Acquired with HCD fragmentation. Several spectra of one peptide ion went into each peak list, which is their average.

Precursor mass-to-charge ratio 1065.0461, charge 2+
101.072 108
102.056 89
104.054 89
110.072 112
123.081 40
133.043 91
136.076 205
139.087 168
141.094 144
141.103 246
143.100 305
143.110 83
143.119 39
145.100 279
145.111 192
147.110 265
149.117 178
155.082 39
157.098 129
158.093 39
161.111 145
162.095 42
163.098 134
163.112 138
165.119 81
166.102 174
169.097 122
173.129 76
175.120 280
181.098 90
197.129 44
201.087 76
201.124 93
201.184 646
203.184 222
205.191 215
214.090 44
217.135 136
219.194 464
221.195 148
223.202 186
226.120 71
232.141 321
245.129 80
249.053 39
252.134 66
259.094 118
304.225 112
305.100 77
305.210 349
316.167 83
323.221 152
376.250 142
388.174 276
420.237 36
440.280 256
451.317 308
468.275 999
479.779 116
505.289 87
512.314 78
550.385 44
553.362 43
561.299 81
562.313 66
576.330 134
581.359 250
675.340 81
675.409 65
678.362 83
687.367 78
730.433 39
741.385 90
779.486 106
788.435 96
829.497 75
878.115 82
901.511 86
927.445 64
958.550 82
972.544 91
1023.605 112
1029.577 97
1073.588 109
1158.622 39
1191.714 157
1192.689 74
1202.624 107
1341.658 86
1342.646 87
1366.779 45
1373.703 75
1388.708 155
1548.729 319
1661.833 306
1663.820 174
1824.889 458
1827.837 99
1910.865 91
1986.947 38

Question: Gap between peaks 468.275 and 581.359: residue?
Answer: The difference is 113.084, which corresponds to leucine or isoleucine (L/I), residue mass 113.084.

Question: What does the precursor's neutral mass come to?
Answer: Subtract 1.00728 from the m/z and multiply the result by 2: 2128.078 Da.

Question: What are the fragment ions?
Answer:
- 102.06: imm(E)
- 133.04: imm(C(cam))
- 136.08: imm(Y)
- 158.09: y1-NH3
- 175.12: y1
- 232.14: y2
- 305.21: cleaved tag
- 440.28: a1
- 468.28: b1
- 553.36: a2
- 561.30: y5
- 581.36: b2
- 675.34: y6
- 741.39: b3
- 788.44: y7
- 901.51: y8
- 927.45: b5
- 972.54: y9
- 1073.59: y10
- 1202.62: y11
- 1341.66: b9
- 1342.65: b9 isotope
- 1388.71: y13
- 1548.73: y14
- 1661.83: y15

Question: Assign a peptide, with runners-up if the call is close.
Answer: [iTRAQ8plex]-YIC[Carbamidomethyl]GEETALINSLEGR
Assignment confidence: 0.99

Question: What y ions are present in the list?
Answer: y1, y2, y5, y6, y7, y8, y9, y10, y11, y13, y14 and y15.